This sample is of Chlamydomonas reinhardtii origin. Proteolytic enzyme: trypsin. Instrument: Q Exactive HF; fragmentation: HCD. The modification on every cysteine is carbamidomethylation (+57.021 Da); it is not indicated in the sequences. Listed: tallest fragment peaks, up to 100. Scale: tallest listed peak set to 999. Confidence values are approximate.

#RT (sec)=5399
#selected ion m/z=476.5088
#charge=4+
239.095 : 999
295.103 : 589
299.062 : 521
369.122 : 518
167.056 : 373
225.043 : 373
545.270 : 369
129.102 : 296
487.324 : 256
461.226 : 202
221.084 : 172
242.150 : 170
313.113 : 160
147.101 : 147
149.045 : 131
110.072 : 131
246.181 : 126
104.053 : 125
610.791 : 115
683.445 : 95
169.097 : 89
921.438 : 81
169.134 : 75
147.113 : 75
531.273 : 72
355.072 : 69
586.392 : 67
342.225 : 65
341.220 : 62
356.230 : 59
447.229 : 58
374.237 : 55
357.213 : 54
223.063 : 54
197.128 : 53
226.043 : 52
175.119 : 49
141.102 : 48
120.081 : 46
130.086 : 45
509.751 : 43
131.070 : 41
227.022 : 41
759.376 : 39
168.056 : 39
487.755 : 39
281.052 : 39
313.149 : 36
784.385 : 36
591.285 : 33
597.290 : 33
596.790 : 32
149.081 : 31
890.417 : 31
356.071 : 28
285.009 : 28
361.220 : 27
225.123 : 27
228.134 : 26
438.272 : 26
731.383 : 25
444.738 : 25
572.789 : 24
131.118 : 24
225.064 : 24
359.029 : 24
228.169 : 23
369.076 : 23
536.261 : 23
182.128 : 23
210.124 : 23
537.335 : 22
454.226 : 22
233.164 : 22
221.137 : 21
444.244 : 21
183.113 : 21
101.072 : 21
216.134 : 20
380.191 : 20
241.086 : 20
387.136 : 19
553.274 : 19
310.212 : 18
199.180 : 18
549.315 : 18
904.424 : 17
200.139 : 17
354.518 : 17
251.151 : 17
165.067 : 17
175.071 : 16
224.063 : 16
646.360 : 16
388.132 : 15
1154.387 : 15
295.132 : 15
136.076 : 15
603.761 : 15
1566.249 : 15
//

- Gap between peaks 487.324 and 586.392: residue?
  A gap of 99.068 fits valine (V), residue mass 99.068.

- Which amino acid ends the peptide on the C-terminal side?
  Lysine, symbol K.

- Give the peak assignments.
  y1 +K at 147.113, y2 +V at 246.181, y3 +Q at 374.237, y4 +L at 487.324, y5 +V at 586.392, y6 +P at 683.445, y6^2+ at 342.225, b7 at 784.385, b8 +H at 921.438, b8^2+ at 461.226, b9^2+ +P at 509.751, b10^2+ +A at 545.270, b11^2+ +M at 610.791, y1-H2O at 129.102, y1-NH3 at 130.086, y2-H2O at 228.169, y3-H2O at 356.230, y3-NH3 at 357.213, b3-H2O at 313.149, b8-NH3 at 904.424, b10-H2O^2+ at 536.261, a2 at 175.071, internal-PVL at 310.212, internal-VLQ at 341.220, internal-ELH at 380.191, internal-PVLQ at 438.272, internal-PVLQV at 537.335, internal-PNELH at 591.285, Q immonium at 101.072, M immonium at 104.053, H immonium at 110.072

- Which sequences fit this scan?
  1. DSKPNELHPAMPVLQVK - 0.99

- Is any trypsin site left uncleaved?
  Zero.

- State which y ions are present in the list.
  y1, y2, y3, y4, y5 and y6.